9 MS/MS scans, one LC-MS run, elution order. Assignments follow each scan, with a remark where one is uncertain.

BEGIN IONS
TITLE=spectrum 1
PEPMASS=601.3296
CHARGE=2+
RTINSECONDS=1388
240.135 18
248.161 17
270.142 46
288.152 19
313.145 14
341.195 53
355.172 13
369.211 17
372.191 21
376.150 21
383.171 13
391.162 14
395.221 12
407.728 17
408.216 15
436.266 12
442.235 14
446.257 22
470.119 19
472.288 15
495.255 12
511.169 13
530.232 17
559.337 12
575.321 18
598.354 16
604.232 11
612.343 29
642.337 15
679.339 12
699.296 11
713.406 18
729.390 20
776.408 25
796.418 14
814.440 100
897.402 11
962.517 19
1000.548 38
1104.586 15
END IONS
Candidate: SLSVTTASLHGK with an M+1 precursor
Estimated confidence: probable
Backbone bonds with an ion: 6 of 11
From protein: CBS domain-containing protein CBSCBSPB1 (CBSCBSPB1, Q9FMV3)
Organism: Arabidopsis thaliana
Neutral mass: 1200.645 Da (M+1 peak)
Order not fixed by the main ion series: S1-L2, A7-L9, H10-K12
Peak assignments: y3+ = 341.195, y6+ = 612.343, y7+ = 713.406, y8+ = 814.440, y8++ = 407.728, y10+ = 1000.548, b3+ = 288.152, y4-H2O+ = 436.266, y8-H2O+ = 796.418, b3-H2O+ = 270.142, b4-H2O+ = 369.211, b7-H2O+ = 642.337, b8-H2O+ = 729.390

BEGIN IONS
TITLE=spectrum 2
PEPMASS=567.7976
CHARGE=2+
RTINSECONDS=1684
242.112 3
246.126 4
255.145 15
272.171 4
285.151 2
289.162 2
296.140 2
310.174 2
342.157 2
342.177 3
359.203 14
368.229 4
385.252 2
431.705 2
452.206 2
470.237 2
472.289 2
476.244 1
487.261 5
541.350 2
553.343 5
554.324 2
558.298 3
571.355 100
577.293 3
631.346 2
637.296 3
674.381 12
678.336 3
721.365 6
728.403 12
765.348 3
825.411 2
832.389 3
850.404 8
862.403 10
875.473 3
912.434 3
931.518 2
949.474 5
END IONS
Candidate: AIVEYAPSQR with an M+1 precursor
Estimated confidence: probable
Backbone bonds with an ion: 5 of 9
Neutral mass: 1133.581 Da (M+1 peak)
Order not fixed by the main ion series: A1-I2, P7-R10
Peak assignments: y4+ = 487.261, y5+ = 558.298, y6+ = 721.365, y7+ = 850.404, y8+ = 949.474, y4-NH3+ = 470.237, y7-H2O+ = 832.389

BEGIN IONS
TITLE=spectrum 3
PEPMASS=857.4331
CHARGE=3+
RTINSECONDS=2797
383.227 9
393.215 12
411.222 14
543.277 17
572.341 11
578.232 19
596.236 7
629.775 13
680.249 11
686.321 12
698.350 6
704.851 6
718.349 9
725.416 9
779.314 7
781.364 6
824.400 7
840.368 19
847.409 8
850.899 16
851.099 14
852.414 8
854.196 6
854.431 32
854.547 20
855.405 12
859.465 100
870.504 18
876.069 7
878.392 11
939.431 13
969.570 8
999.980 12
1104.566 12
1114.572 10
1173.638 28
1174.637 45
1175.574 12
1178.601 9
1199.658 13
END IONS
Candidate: NTFYSHLEEHITEVGIQPTINK
Estimated confidence: probable
Backbone bonds with an ion: 7 of 21
Neutral mass: 2569.277 Da
Order not fixed by the main ion series: N1-F3, Y4-E9, T12-E13, G15-Q17, P18-K22
Peak assignments: y5+ = 572.341, y8+ = 870.504, y9+ = 969.570, y11+ = 1199.658, y13++ = 725.416, y19++ = 1104.566, b10++ = 629.775, b11++ = 686.321, b14++ = 850.899, b17++ = 999.980, b5-NH3+ = 596.236

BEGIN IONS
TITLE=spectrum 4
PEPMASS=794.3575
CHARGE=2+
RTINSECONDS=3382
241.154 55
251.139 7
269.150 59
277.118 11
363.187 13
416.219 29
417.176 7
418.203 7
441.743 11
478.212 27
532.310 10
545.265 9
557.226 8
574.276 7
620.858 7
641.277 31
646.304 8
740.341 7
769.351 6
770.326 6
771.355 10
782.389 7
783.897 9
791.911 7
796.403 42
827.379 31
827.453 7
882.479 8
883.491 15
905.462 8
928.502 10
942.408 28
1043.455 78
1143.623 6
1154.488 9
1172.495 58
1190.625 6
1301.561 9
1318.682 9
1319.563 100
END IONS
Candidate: [+26.0157]-ELFETDSVYDSEK
Estimated confidence: probable
Backbone bonds with an ion: 9 of 12
Neutral mass: 1586.700 Da
Order not fixed by the main ion series: E1-L2, S11-K13
Peak assignments: y3+ = 363.187, y4+ = 478.212, y5+ = 641.277, y6+ = 740.341, y7+ = 827.379, y8+ = 942.408, y9+ = 1043.455, y10+ = 1172.495, y11+ = 1319.563, b2+ = 269.150, b3+ = 416.219, b4+ = 545.265, b5+ = 646.304, y10-H2O+ = 1154.488, y11-H2O+ = 1301.561, b2-H2O+ = 251.139, a2+ = 241.154, internal FE = 277.118

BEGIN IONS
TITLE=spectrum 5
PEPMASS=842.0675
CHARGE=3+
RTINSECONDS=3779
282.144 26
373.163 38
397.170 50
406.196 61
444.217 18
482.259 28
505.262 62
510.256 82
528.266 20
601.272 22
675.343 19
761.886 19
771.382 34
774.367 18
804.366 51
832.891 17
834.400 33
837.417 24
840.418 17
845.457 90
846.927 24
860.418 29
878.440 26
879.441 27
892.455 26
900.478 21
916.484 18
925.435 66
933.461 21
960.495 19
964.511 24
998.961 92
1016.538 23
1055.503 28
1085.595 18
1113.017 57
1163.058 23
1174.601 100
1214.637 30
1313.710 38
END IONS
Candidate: EAVDLFEIAMAGSSSNKPTLHC[+57.0215]F
Estimated confidence: probable
Backbone bonds with an ion: 6 of 22
Neutral mass: 2523.181 Da
Order not fixed by the main ion series: E1-V3, I8-K17, P18-F23
Peak assignments: y6+ = 774.367, y17++ = 925.435, y18++ = 998.961, y19++ = 1055.503, y20++ = 1113.017, b5+ = 528.266, b6+ = 675.343, b7+ = 804.366, b3-H2O+ = 282.144, b4-H2O+ = 397.170, b5-H2O+ = 510.256

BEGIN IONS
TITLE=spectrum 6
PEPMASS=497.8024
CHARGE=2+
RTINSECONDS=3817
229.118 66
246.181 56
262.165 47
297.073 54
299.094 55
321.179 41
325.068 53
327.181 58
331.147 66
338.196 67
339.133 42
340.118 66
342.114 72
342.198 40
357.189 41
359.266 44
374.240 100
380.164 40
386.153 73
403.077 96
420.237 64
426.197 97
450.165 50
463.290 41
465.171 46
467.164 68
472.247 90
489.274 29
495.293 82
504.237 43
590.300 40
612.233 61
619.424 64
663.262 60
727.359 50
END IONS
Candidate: FDLIFIVK
Estimated confidence: favoured
Neutral mass: 993.590 Da
Peak assignments: y2+ = 246.181, y3+ = 359.266, y5+ = 619.424, b4+ = 489.274

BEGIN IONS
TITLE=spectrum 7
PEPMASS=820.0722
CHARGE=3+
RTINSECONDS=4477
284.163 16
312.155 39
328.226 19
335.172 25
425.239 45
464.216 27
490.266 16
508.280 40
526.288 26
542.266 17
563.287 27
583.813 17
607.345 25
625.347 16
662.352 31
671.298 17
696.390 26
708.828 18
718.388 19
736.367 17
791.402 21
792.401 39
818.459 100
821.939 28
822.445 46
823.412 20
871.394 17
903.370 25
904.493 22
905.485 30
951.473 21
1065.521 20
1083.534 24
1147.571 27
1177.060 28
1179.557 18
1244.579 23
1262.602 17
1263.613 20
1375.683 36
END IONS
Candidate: [+26.0157]-EGVITVADGNTLDNELEVVEGMK
Estimated confidence: probable
Backbone bonds with an ion: 14 of 22
Neutral mass: 2457.195 Da
Order not fixed by the main ion series: E1-V3, D8-T11, N14-E15, G21-K23
Peak assignments: y3+ = 335.172, y4+ = 464.216, y5+ = 563.287, y6+ = 662.352, y7+ = 791.402, y8+ = 904.493, y10+ = 1147.571, y11+ = 1262.602, y12+ = 1375.683, b3+ = 312.155, b4+ = 425.239, b5+ = 526.288, b6+ = 625.347, b7+ = 696.390, b11+ = 1083.534, y11-H2O+ = 1244.579, b5-H2O+ = 508.280, b6-H2O+ = 607.345, b11-H2O+ = 1065.521, a3+ = 284.163, y11+ isotope = 1263.613

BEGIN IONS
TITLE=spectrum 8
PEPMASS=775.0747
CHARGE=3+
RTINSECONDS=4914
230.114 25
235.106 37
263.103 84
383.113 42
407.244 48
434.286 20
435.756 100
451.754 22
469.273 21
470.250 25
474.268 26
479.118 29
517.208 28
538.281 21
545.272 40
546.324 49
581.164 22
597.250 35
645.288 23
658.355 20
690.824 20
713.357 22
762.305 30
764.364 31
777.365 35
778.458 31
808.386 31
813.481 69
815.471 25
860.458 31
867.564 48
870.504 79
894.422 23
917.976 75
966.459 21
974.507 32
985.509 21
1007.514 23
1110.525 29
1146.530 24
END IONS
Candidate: DFLLDLQSGTLDLGPAVTALNK, carrying a sodium ion in place of a proton (+21.982 Da) at an undetermined site
Estimated confidence: uncertain
Neutral mass: 2322.202 Da
Peak assignments: y5+ = 546.324, y8+ = 813.481, y8++ = 407.244, y9+ = 870.504, y9++ = 435.756, y17++ = 860.458, y18++ = 917.976, b2+ = 263.103, a2+ = 235.106

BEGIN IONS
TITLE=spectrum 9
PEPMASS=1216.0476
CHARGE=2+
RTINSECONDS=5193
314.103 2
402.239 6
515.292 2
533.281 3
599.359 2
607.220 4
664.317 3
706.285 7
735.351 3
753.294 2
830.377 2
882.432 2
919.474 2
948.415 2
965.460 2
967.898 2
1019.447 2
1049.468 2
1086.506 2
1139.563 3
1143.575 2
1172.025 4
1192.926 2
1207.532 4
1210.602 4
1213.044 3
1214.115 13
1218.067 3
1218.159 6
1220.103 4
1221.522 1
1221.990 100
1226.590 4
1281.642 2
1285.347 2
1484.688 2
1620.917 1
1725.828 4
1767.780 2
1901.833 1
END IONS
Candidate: [+42.0106]-AC[+57.0215]DAFVELADASGYALAMMPSAK
Estimated confidence: probable
Backbone bonds with an ion: 11 of 22
Neutral mass: 2430.081 Da
Order not fixed by the main ion series: A1-F5, E7-L8, D10-A11, G13-Y14, A15-L16, P20-K23
Peak assignments: y4+ = 402.239, y5+ = 533.281, y6+ = 664.317, y7+ = 735.351, y9+ = 919.474, y11+ = 1139.563, y12+ = 1226.590, y17+ = 1725.828, b5+ = 607.220, b6+ = 706.285, b8+ = 948.415, b9+ = 1019.447, b17+ = 1767.780, precursor-NH3++ = 1207.532

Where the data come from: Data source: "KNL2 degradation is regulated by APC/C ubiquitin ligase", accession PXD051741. The sample comes from Arabidopsis thaliana. Sample details: extract: IgG bead affinity purification, in-gel tryptic digest. Protein digestion was performed with trypsin. Analysis was carried out on maXis.